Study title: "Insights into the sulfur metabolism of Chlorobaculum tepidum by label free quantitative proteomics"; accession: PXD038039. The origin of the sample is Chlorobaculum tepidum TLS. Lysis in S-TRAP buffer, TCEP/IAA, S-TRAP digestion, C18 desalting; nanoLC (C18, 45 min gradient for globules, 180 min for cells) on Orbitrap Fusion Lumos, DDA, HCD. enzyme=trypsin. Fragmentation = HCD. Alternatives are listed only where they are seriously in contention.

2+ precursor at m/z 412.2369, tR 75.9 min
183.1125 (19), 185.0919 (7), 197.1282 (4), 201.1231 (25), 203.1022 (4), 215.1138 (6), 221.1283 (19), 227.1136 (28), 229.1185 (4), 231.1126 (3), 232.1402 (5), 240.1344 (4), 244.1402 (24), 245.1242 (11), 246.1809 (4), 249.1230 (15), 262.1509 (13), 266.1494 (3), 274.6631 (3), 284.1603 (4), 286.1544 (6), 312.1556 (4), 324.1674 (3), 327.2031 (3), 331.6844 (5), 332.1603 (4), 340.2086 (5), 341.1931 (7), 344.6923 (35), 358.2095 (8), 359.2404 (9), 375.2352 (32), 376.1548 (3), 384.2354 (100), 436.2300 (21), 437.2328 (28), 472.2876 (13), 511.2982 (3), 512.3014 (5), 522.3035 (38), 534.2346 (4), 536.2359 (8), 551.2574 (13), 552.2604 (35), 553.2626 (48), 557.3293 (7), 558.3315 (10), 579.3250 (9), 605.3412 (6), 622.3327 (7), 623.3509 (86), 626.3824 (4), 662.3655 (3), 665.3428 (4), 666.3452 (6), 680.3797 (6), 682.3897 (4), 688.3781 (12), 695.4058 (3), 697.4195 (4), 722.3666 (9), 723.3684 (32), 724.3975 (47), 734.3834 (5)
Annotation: 183.11 = b2-H2O | 201.12 = b2 | 244.14 = y2-H2O | 245.12 = y2-NH3 | 262.15 = y2 | 284.16 = b3-H2O | 358.21 = y3-NH3 | 375.24 = y3 | 522.30 = y4 | 605.34 = y5-H2O | 623.35 = y5 | 724.40 = y6
Proposed peptide: VTTFLSR
Assignment confidence: very strong
Molecular formula: C37H62N10O11 | Precursor error: -0.9 ppm | Matched intensity: 34% | Bonds covered: 5 of 6 | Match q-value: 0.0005 | Protein: Dihydropteroate synthase (folP, Q8KBS7) | Species: Chlorobaculum tepidum